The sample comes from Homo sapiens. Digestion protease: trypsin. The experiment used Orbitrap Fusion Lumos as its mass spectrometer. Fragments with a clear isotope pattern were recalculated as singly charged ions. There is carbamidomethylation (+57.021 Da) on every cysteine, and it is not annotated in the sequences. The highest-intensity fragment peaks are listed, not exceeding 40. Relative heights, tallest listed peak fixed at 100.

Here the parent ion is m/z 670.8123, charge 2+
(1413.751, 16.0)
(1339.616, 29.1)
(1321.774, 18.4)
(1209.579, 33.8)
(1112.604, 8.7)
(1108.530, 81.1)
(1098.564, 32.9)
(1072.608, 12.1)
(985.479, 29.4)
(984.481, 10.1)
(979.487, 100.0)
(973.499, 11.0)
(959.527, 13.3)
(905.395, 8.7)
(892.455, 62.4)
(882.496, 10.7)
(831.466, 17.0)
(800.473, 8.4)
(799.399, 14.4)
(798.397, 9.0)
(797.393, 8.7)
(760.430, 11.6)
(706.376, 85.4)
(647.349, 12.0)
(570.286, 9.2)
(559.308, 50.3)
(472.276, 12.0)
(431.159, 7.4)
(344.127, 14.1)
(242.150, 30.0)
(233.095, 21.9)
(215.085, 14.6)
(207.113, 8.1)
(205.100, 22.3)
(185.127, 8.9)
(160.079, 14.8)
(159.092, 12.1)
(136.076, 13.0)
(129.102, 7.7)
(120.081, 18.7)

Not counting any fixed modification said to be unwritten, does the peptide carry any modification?
Yes, namely a heavy SILAC label on R11.

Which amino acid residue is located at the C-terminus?
Arginine [R].

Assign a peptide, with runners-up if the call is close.
  MTESWFSSLSR(+10) [99%]

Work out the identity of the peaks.
185.127 = y1; 472.276 = y4; 559.308 = y5; 706.376 = y6; 892.455 = y7; 979.487 = y8; 1108.530 = y9; 1209.579 = y10; 233.095 = b2; 215.085 = b2-H2O; 344.127 = b3-H2O; 431.159 = b4-H2O; 205.100 = a2; 120.081 = imm F; 159.092 = imm W

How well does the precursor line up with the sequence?
That is an error of -0.4 ppm, since the calculated m/z is 670.8126.

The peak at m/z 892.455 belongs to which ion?
m/z 892.455 corresponds to y7, i.e. the last 7 residues (WFSSLSR), charge 1+.

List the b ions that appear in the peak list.
b2.

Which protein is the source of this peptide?
26S proteasome non-ATPase regulatory subunit 5 (PSMD5, Q16401), residues 383 to 393.